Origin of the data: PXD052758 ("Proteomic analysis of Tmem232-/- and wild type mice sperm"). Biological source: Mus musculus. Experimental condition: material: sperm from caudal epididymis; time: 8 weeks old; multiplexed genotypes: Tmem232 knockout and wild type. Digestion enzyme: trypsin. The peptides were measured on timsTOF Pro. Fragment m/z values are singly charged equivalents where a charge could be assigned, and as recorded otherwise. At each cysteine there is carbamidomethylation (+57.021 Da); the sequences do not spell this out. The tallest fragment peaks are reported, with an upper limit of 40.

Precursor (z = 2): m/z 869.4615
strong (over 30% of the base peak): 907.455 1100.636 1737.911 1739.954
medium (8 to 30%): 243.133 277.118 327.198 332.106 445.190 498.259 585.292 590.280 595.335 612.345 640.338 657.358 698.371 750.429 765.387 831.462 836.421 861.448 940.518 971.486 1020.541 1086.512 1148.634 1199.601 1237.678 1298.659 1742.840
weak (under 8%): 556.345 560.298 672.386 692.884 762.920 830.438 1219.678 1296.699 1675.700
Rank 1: FEALEKIAAFLQSDR - highly likely
Elemental formula: C79H124N20O24
Precursor error: -0.7 ppm
Protein's organism: Mus musculus
Measured neutral mass: 1736.908 Da
Order not fixed by the main ion series: F1-E2, A3-E5, F10-R15
Fragment annotation: 277.12: b(2), 590.28: b(5), 765.39: y(6), 831.46: b(7), 836.42: y(7), 907.46: y(8), 1020.54: y(9), 1148.63: y(10), 1737.91: precursor